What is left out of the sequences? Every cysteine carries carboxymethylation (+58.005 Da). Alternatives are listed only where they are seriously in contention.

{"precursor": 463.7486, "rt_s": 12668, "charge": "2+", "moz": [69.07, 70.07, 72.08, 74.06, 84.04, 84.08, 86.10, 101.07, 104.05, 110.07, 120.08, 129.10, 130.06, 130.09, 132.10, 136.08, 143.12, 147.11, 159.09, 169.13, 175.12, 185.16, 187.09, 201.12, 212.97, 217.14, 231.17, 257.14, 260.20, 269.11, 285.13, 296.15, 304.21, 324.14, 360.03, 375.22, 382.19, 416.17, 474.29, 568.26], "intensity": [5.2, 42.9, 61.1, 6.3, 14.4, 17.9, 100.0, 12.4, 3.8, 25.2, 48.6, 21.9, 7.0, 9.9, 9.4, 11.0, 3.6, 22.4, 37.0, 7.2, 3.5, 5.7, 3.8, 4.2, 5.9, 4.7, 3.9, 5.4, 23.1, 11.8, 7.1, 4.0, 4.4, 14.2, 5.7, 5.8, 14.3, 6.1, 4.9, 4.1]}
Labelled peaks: 132.10 y1 +I; 231.17 y2 +V; 324.14 b2 +HW; 568.26 b4 +PF; 296.15 a2; 70.07 imm. P; 72.08 imm. V; 84.04 imm. Q-NH3; 86.10 imm. L/I; 101.07 imm. Q; 110.07 imm. H; 120.08 imm. F; 159.09 imm. W
What it could be:
  HWPFQVI, very weak

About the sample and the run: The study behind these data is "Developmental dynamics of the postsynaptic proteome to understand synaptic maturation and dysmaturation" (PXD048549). The study's record names Callithrix jacchus and Mus musculus. Sample conditions: health: normal; time: adult; extract: postsynaptic density fraction. Proteolysis was carried out with trypsin. Tandem mass spectra were obtained on Q Exactive HF-X by means of HCD fragmentation.